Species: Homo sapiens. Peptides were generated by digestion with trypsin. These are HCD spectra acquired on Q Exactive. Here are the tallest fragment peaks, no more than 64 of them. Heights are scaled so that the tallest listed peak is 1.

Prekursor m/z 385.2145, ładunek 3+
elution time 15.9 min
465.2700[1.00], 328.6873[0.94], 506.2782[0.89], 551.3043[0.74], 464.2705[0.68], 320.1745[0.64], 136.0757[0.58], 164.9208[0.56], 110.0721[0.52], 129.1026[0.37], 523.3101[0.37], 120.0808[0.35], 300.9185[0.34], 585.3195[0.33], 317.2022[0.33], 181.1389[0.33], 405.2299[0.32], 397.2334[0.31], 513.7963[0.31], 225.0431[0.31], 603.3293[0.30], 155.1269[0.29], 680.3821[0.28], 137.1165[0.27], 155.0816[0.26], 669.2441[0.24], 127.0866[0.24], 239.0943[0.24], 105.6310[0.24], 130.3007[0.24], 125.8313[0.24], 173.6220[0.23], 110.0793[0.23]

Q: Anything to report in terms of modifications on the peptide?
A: Yes. The peptide carries the following: a heavy SILAC label on R1 and a heavy SILAC label on R10.

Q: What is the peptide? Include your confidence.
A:
  R(+6)PGFSPTSHR(+6), 0.99

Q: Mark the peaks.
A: 506.28 y4, 551.30 b5, 464.27 b4, 110.07 immonium H, 523.31 a5, 120.08 immonium F, 585.32 y5-18, 317.20 b3, 181.14 y1, 405.23 y3, 603.33 y5

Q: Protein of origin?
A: General transcription factor 3C polypeptide 2 (GTF3C2, Q8WUA4), residues 897 to 906.